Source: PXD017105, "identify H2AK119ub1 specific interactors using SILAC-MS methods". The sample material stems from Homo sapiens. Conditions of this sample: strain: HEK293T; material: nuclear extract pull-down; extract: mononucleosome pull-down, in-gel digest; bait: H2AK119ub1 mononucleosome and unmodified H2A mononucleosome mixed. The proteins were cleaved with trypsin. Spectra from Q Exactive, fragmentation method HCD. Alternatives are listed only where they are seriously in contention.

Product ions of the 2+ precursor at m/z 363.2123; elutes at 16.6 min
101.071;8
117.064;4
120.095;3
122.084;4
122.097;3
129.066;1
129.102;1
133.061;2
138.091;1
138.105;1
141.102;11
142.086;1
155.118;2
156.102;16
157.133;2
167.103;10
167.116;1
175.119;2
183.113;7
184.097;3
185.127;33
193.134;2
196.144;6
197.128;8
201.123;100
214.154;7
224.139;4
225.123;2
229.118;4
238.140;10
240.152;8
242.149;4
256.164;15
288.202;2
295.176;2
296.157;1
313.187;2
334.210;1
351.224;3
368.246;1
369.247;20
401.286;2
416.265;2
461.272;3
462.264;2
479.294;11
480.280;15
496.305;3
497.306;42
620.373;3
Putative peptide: DIGAIAR[+10.0083]
Chance of being right: 45%
Not ruled out: DLGALAR[+10.0083] [45%]
Leucine and isoleucine cannot be told apart here.
Measured neutral mass: 724.410 Da
Peak labels, assuming the first: 101.07 (internal GA-CO), 129.07 (internal GA), 167.12 (y1-H2O), 185.13 (y1), 201.12 (a2), 229.12 (b2), 242.15 (internal IGA), 256.16 (y2), 313.19 (internal GAIA), 369.25 (y3), 480.28 (y5-NH3), 497.31 (y5)